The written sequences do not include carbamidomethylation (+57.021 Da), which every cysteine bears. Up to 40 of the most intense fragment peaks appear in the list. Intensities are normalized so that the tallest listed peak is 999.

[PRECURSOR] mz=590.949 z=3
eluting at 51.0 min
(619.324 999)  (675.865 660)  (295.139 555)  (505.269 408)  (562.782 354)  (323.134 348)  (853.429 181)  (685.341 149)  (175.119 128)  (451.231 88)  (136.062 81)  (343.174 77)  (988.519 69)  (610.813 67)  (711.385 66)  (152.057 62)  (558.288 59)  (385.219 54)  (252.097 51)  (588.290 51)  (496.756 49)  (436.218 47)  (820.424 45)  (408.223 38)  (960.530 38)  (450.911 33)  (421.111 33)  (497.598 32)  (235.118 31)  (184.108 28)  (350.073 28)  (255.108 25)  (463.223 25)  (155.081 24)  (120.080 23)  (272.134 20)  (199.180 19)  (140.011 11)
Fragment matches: [(120.080, "F immonium"), (155.081, "a2"), (175.119, "y1"), (235.118, "int. PH"), (252.097, "b3-H3PO4"), (272.134, "int. DR"), (323.134, "b4-H3PO4"), (343.174, "y5²⁺"), (350.073, "b3"), (385.219, "int. IDR"), (421.111, "b4"), (436.218, "b5-H3PO4"), (451.231, "y3"), (496.756, "y8-NH3²⁺"), (505.269, "y8²⁺"), (558.288, "prec-H3PO4³⁺"), (562.782, "y9²⁺"), (588.290, "y4"), (610.813, "y10-NH3²⁺"), (619.324, "y10²⁺"), (675.865, "y11²⁺"), (685.341, "y5"), (711.385, "y12²⁺"), (820.424, "b8-H3PO4"), (853.429, "y7"), (988.519, "b10-H3PO4")]
Candidates, best first:
- (pyro)-QAS(ph)ALIDRPAPHFER (confidence 0.99)
PTMs: cyclisation to pyroglutamate on the N-terminus and phosphorylation on S3
Chemical formula: C75H116N23O25P
Matched intensity: 81%
Backbone bonds with an ion: 10 of 14
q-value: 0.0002
Protein: Protein 4.1 (EPB41, P11171)
Position in protein: 519-533
Taxon: Homo sapiens
Observed mass: 1769.825 Da

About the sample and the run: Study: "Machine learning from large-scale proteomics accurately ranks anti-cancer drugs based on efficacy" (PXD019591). Source organism: Homo sapiens. Sample conditions: material: cancer cell line. Protease: trypsin. The data come from Q Exactive Plus.